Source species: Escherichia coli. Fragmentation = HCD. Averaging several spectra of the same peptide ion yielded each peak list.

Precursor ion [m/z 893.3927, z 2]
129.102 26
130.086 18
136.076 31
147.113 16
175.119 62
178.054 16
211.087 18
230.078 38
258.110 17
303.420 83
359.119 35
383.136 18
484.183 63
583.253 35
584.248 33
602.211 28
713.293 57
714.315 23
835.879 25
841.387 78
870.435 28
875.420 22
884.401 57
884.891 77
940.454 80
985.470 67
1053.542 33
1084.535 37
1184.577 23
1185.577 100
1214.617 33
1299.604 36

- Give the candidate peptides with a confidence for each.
  DNEQDMIVKEMYDR (high, 99%)

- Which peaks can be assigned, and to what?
  m/z 136.076: imm(Y)
m/z 175.119: y1
m/z 230.078: b2
m/z 258.110: internal-EQ
m/z 359.119: b3
m/z 584.248: y4
m/z 602.211: b5
m/z 713.293: y5
m/z 835.879: y13(2+)
m/z 841.387: y6
m/z 884.891: parent-17(2+)
m/z 940.454: y7
m/z 1053.542: y8
m/z 1184.577: y9
m/z 1299.604: y10